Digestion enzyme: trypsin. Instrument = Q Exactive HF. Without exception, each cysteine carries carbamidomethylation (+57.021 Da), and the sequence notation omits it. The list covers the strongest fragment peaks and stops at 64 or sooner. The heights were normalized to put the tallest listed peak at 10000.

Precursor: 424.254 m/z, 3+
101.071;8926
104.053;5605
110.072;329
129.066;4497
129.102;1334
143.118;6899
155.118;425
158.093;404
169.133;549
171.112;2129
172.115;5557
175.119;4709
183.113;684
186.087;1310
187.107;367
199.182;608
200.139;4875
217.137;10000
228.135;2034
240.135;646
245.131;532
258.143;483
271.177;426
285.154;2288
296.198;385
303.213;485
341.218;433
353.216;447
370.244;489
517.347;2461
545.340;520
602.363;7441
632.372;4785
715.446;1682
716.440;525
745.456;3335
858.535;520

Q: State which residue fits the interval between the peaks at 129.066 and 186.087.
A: Peak-to-peak difference 57.021; matches glycine (G), residue mass 57.021.

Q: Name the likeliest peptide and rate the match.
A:
#1 GAGLNLIDTIKR - high

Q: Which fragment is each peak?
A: 101.071 (a2), 129.066 (b2), 143.118 (int. GL-CO), 158.093 (a3), 171.112 (int. GL), 175.119 (y1), 186.087 (b3), 200.139 (y3-NH3++), 228.135 (int. LN), 285.154 (int. GLN), 303.213 (y2), 341.218 (int. LNL), 517.347 (y4), 632.372 (y5), 745.456 (y6), 858.535 (y7)

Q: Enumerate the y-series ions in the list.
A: y1, y2, y4, y5, y6 and y7.

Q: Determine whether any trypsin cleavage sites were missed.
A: 1, namely after K11.

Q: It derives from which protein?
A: ABC transporter ATP-binding protein (NS220_15940, A0A147ETI9, Microbacterium testaceum), residues 360 to 371; it is shared, with other genes numbering 3.

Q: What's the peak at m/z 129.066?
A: It is b2 at m/z 129.066: the first 2 residues (GA), charge 1+.